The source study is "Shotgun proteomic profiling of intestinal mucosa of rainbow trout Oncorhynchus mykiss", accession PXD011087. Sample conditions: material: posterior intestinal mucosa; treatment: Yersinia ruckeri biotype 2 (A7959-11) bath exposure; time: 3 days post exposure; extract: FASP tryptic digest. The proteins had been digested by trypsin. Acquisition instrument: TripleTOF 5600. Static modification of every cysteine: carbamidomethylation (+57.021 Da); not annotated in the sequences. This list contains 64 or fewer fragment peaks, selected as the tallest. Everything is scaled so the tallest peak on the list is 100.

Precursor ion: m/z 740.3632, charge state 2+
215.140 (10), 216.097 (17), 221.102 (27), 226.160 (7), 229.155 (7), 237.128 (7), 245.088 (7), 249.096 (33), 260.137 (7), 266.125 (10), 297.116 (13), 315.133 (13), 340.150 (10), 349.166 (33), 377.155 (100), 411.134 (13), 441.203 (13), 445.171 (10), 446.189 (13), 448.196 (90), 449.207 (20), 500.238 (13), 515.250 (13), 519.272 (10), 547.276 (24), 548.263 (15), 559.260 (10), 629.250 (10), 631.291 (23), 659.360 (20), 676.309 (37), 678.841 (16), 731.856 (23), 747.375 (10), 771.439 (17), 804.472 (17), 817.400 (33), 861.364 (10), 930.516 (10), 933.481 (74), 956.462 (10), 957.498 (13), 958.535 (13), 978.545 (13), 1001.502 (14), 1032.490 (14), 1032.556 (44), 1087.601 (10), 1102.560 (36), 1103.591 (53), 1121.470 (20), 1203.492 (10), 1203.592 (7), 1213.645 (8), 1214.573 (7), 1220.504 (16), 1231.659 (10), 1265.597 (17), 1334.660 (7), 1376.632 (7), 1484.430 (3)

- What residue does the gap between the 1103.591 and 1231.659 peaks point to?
  Observed difference: 128.068. Matching residue: glutamine (Q). Residue mass: 128.059.

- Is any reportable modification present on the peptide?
  Yes: cyclisation to pyroglutamate on the N-terminus.

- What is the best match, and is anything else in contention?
  (pyro)-QHQAVEGQMEVLK (0.99)

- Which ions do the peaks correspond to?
  221.102,a2+
249.096,b2+
266.125,int(HQ)
315.133,int(EGQ)
349.166,a3+
377.155,b3+
448.196,b4+
519.272,a5+
547.276,b5+
676.309,b6+
731.856,precursor-NH3++
933.481,y8+
1032.556,y9+
1103.591,y10+
1121.470,b10+
1203.492,b11-NH3+
1213.645,y11-H2O+
1231.659,y11+

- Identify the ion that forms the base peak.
  Identity of m/z 377.155: b3+ - the first 3 residues (QHQ), charge 1+.

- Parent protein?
  Spectrin, beta, non-erythrocytic 5 (A0A8C7TQQ7), residues 1731 to 1743 (not unique: other genes encoding it, 1).

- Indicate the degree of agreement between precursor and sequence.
  With a calculated m/z of 740.3667, the error comes to -4.7 ppm.

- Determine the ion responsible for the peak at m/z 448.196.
  The ion observed at m/z 448.196 is b4+. It represents the first 4 residues (QHQA), charge 1+.